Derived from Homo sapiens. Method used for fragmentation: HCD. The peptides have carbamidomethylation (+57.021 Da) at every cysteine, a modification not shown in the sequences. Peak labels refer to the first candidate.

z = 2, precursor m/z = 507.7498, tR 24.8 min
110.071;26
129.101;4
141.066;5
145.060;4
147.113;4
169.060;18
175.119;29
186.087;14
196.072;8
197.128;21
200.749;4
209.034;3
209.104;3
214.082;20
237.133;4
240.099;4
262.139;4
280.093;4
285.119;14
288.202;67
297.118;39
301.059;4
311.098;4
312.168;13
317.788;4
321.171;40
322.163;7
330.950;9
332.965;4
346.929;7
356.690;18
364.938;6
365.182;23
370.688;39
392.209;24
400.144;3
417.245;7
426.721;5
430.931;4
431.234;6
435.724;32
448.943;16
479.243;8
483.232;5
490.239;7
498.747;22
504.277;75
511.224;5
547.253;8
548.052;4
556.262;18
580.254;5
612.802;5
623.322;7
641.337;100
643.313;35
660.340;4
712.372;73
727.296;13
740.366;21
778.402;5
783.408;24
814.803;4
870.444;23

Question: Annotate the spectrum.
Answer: {"175.119": "y1 +R", "288.202": "y2 +I", "417.245": "y3 +E", "504.277": "y4 +S", "641.337": "y5 +H", "321.171": "y5++", "712.372": "y6 +A", "356.690": "y6++", "783.408": "y7 +A", "392.209": "y7++", "870.444": "y8 +S", "435.724": "y8++", "479.243": "y9++ +S", "145.060": "b2 +GS", "511.224": "b6", "727.296": "b8 +SE", "623.322": "y5-H2O", "312.168": "y5-H2O++", "426.721": "y8-H2O++", "214.082": "b3-H2O", "285.119": "b4-H2O", "483.232": "a6", "498.747": "p-H2O++", "209.104": "int AH", "110.071": "immonium H"}

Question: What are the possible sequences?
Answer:
#1 GSSAAHSEIR - secure

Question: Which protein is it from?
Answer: Protein FAM118B (FAM118B, Q9BPY3), residues 338 to 347.

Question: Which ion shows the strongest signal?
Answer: That's y5 at m/z 641.337, in other words the last 5 residues (HSEIR), charge 1+.